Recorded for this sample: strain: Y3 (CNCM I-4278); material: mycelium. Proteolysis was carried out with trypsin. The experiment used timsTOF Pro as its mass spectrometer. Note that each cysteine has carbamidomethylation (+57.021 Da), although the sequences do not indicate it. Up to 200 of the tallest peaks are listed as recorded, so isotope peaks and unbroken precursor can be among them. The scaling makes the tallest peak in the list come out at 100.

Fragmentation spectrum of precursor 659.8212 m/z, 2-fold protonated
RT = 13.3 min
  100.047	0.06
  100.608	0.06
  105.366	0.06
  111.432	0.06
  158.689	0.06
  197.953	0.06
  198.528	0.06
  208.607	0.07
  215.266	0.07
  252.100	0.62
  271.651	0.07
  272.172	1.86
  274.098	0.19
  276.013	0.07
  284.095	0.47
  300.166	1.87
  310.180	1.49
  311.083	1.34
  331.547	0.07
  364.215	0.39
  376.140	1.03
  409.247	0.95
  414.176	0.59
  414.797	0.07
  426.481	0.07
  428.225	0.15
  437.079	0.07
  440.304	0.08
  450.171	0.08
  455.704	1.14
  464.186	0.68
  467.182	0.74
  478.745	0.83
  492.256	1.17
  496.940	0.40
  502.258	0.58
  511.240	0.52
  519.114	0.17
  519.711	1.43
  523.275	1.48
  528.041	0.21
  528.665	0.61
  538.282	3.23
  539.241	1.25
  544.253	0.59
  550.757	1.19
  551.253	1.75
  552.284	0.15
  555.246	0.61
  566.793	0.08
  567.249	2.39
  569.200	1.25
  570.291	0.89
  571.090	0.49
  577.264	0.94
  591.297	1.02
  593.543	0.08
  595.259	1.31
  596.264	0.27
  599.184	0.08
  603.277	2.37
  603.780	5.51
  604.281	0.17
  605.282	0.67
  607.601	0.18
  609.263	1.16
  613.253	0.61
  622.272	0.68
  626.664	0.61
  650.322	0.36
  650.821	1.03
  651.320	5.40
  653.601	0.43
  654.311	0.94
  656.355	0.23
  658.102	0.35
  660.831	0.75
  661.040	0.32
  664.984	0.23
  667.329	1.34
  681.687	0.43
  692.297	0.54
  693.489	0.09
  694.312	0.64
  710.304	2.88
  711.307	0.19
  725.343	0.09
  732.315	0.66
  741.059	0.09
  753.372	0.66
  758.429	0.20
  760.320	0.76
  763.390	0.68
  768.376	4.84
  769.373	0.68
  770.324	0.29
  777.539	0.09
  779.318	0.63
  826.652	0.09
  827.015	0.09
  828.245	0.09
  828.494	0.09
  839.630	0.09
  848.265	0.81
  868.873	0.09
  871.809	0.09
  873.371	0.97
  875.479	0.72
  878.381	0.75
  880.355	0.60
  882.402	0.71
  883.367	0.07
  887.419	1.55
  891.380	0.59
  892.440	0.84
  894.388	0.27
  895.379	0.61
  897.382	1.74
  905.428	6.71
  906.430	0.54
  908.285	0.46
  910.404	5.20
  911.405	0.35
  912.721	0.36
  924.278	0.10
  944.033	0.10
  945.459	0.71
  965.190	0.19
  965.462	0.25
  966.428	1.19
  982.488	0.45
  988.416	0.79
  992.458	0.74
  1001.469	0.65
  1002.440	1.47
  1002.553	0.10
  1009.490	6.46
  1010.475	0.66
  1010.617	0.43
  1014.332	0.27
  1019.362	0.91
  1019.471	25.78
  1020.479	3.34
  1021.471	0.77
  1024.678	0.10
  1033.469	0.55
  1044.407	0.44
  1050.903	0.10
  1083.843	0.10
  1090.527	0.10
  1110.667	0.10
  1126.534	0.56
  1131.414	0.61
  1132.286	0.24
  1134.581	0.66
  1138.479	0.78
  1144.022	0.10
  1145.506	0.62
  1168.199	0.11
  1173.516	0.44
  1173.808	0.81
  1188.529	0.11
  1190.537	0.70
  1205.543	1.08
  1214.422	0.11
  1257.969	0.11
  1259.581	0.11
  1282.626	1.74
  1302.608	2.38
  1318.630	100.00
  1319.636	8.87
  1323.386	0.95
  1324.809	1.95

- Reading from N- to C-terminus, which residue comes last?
  The residue is lysine (K).

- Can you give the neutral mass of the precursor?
  1317.628 Da, which is the difference m/z − 1.00728 multiplied by 2.

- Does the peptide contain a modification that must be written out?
  No reportable modification.

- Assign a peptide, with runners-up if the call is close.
  IWNHTEEVYK (99%)

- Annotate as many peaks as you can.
  272.172	a2
300.166	b2
310.180	y2
409.247	y3
455.704	b7++
538.282	y4
603.277	y9++
650.821	precursor-H2O++
651.320	precursor-NH3++
667.329	y5
768.376	y6
769.373	y6 isotope
882.402	a7
887.419	y7-H2O
905.428	y7
906.430	y7 isotope
910.404	b7
911.405	b7 isotope
992.458	b8-NH3
1001.469	y8-H2O
1002.440	y8-NH3
1009.490	b8
1019.471	y8
1020.479	y8 isotope
1188.529	y9-NH3
1205.543	y9
1318.630	precursor
1319.636	precursor isotope

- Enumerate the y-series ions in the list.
  y2, y3, y4, y5, y6, y7, y8 and y9.

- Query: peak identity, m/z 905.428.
  It is y7 at m/z 905.428: the last 7 residues (HTEEVYK), charge 1+.

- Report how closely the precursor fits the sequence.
  The theoretical value, m/z 659.8250, yields a relative error of -5.7 ppm.

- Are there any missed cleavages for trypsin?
  No.